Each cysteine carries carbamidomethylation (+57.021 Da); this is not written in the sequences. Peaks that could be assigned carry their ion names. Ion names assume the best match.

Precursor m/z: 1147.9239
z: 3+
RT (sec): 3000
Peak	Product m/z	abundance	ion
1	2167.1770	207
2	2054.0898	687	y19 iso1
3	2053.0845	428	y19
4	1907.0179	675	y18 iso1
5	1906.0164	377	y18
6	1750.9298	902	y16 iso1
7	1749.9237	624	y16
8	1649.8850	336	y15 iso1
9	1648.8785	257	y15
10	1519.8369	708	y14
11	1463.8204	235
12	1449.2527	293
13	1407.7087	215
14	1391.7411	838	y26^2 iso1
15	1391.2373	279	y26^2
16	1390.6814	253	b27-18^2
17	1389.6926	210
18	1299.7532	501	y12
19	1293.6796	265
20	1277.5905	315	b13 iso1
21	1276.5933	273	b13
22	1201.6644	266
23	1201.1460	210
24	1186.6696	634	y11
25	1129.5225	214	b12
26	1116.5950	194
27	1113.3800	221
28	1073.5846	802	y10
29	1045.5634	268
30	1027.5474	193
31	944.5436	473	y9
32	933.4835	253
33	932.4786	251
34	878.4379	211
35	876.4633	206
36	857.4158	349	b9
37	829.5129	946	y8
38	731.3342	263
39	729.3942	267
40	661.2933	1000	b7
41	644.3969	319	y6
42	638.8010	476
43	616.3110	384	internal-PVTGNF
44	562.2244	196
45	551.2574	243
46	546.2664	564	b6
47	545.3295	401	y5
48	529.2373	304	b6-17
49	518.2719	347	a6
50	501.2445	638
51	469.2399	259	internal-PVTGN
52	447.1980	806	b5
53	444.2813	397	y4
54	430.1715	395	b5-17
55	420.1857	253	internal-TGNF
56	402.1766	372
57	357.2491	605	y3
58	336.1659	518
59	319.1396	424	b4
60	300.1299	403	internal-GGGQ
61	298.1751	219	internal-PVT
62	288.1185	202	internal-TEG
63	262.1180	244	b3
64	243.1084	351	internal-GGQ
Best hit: FGGGQVDPVTGNFIFGVTEGYLIEDGKVTSPIK, 0.99
Modified residues: none | Molecular formula: C158H241N37O49 | Calculated monoisotopic mass: 3440.7504 Da | Precursor mass error: -0.2 ppm | Bonds covered: 22 of 32 | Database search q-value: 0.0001 | Neutral mass: 3440.750 Da

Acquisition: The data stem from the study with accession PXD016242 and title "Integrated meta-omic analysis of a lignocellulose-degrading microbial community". The sample: organism: SEM1b microbial consortium (Ruminiclostridium thermocellum, Coprothermobacter proteolyticus, Methanothermobacter thermautotrophicus and others); material: cells from culture; medium: spruce cellulose medium; time: 18 h. Peptides were produced with trypsin as the protease. Fragmentation was carried out by HCD, with Q Exactive as the instrument.